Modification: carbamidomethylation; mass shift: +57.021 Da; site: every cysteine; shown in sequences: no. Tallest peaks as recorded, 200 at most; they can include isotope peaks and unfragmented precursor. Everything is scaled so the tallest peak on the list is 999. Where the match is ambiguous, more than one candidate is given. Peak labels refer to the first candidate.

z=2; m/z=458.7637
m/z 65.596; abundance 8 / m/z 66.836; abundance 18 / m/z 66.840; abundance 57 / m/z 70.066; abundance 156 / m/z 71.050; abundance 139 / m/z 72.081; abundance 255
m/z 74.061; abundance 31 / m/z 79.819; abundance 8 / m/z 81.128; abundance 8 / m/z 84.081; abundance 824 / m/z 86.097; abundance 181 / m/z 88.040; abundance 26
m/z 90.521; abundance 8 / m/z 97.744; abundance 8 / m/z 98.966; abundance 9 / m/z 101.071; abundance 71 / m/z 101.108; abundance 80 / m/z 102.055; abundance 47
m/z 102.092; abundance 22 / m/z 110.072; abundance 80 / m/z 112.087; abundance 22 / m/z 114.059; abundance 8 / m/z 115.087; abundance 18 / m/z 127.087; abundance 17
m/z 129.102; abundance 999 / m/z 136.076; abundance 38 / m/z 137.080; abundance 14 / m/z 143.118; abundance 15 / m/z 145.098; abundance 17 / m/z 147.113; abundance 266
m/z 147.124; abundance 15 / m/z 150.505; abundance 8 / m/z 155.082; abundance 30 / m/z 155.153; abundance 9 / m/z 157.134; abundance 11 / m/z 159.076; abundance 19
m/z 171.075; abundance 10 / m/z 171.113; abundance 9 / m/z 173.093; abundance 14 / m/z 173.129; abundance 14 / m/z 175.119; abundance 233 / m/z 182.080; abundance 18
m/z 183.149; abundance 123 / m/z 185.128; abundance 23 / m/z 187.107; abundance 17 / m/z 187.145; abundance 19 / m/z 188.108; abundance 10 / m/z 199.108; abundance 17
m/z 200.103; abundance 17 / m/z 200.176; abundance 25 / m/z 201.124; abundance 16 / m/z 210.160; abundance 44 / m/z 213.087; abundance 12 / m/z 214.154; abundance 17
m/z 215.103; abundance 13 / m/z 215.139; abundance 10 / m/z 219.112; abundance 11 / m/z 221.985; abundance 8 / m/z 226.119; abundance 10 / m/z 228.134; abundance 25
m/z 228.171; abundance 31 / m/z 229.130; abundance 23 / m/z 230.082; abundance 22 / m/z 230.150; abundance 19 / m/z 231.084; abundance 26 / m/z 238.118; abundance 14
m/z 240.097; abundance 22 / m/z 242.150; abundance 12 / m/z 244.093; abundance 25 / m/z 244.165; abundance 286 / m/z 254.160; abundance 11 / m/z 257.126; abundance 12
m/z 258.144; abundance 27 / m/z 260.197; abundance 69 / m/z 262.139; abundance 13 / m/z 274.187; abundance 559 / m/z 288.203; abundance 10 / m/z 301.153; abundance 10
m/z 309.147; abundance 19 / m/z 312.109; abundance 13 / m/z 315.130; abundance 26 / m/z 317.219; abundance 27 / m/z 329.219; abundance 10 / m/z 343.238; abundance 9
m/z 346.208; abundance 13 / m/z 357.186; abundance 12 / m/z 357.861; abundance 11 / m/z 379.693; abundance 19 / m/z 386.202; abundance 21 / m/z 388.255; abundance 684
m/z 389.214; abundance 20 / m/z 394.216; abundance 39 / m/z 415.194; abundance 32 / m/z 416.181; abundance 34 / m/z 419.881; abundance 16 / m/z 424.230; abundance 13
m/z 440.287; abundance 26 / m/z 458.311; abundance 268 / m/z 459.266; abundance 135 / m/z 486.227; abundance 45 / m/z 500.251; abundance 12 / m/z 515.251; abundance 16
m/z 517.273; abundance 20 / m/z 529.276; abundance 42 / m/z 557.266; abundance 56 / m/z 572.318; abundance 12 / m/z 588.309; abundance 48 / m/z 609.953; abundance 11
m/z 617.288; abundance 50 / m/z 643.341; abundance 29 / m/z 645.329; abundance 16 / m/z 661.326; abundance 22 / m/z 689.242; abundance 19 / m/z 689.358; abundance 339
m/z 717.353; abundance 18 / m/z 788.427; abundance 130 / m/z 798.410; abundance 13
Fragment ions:
mz,ion
72.081,immonium V
74.061,immonium T
84.081,immonium K-NH3
88.040,immonium D
101.071,immonium Q
101.108,a1
112.087,immonium R-NH3
175.119,y1
200.176,a2
210.160,b2-H2O
228.171,b2
274.187,y2
301.153,internal TAQ
315.130,internal AQD
329.219,b3
386.202,y7-NH3 2+
389.214,y3
416.181,internal TAQD
500.251,y4-NH3
517.273,y4
588.309,y5
643.341,b6
689.358,y6
788.427,y7
Assignment: KVTAQDVR
How sure: high, 99%
Could also be: n/a
Modifications: none; Molecular formula: C38H69N13O13; Calculated mass: 915.5138 Da; Error: -1.0 ppm; Share of listed intensity explained: 37%; Backbone bonds with an ion: 7 of 7; Neutral mass: 915.513 Da

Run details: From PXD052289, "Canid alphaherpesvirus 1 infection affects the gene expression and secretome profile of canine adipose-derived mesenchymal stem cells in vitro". Sample: Canis lupus familiaris. Experimental condition: material: secretome (conditioned medium) of adipose-derived mesenchymal stem cells; medium: DMEM low glucose. Protease used: trypsin. Tandem mass spectra were obtained on Q Exactive Plus.